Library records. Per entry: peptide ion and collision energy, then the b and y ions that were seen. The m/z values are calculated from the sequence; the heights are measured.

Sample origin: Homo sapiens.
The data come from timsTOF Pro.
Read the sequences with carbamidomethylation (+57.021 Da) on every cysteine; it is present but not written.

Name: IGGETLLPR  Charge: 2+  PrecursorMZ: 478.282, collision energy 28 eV
[
'842.473': 100 <y8>
'785.452': 42 <y7>
'728.430': 19 <y6>
'599.388': 61 <y5>
'571.309': 50 <b6>
'498.340': 31 <y4>
'458.225': 41 <b5>
'385.256': 29 <y3>
'272.172': 50 <y2>
]

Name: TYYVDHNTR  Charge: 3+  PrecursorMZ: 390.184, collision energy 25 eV
[
'904.427': 22 <y7>
'741.364': 27 <y6>
'642.295': 100 <y5>
'642.277': 31 <b5>
'527.268': 70 <y4>
'527.250': 30 <b4>
'452.717': 44 <y7++>
'390.210': 38 <y3>
'371.186': 55 <y6++>
'321.651': 82 <y5++>
'265.118': 51 <b2>
'264.138': 40 <y4++>
]

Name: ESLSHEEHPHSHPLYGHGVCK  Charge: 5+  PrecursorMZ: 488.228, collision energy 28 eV
[
'933.461': 51 <y8>
'820.377': 38 <y7>
'744.862': 97 <y13++>
'696.336': 86 <y12++>
'657.314': 37 <y6>
'600.292': 42 <y5>
'592.260': 50 <b10++>
'463.233': 87 <y4>
'406.212': 93 <y3>
'329.160': 100 <y6++>
'307.143': 99 <y2>
]

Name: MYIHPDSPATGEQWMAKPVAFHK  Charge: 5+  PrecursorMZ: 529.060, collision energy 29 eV
[
'1028.571': 53 <y9>
'1012.456': 51 <b9>
'897.531': 49 <y8>
'850.932': 44 <y15++>
'844.366': 50 <b7>
'826.493': 69 <y7>
'764.890': 77 <y13++>
'736.379': 67 <y12++>
'698.398': 88 <y6>
'607.829': 46 <y10++>
'601.346': 62 <y5>
'585.766': 100 <b11++>
'545.254': 70 <b4>
'514.789': 51 <y9++>
'506.731': 63 <b9++>
'502.277': 92 <y4>
'431.240': 74 <y3>
'422.687': 66 <b7++>
'295.111': 55 <b2>
]